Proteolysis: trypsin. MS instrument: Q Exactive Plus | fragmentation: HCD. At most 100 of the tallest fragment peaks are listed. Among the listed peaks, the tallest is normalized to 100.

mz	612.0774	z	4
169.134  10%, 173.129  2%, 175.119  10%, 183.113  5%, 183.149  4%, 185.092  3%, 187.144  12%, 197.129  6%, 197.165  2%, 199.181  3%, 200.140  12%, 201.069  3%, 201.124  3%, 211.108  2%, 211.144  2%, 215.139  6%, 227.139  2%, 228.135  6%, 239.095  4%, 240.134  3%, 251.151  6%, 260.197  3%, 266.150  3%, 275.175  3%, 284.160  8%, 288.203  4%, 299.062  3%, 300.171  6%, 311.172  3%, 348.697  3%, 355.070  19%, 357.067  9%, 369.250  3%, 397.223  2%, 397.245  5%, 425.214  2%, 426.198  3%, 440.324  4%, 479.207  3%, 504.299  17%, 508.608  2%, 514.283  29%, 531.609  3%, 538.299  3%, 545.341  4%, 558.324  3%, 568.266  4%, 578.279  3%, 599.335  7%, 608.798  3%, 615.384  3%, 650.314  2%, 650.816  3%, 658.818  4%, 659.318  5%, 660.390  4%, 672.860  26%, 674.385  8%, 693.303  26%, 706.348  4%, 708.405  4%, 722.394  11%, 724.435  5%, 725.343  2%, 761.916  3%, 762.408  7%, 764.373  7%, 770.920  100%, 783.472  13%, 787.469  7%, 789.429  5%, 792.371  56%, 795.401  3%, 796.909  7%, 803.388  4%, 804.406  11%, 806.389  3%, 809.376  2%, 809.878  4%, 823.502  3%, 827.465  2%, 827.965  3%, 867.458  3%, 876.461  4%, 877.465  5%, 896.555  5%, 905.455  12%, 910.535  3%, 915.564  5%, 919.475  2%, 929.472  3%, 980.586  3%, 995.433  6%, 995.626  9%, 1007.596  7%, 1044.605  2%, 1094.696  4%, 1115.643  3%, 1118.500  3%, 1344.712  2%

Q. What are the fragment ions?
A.
* 175.119 = y1 +R
* 545.341 = y4 +EIK
* 674.385 = y5 +E
* 787.469 = y6 +I
* 915.564 = y7 +K
* 1044.605 = y8 +E
* 1115.643 = y9 +A
* 558.324 = y9(2+)
* 1344.712 = y11 +ND
* 672.860 = y11(2+)
* 722.394 = y12(2+) +V
* 770.920 = y13(2+) +P
* 514.283 = y13(3+)
* 827.465 = y14(2+) +L
* 251.151 = b2 +HL
* 479.207 = b3 +C[Nethylmaleimide]
* 578.279 = b4 +V
* 693.303 = b5 +D
* 792.371 = b6 +V
* 905.455 = b7 +L
* 200.140 = y3-NH3(2+)
* 761.916 = y13-H2O(2+)
* 762.408 = y13-NH3(2+)
* 764.373 = a6
* 877.465 = a7
* 169.134 = internal PV-CO
* 183.149 = internal LP-CO
* 197.129 = internal PV
* 211.144 = internal LP
* 311.172 = internal PVN
* 426.198 = internal PVND
* 827.965 = y14(2+) M+1

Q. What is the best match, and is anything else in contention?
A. HLC[Nethylmaleimide]VDVLPVNDAEKIEEIKR
Conf.: 99%

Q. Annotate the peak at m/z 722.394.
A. Identity of m/z 722.394: y12(2+) - the last 12 residues (VNDAEKIEEIKR), charge 2+.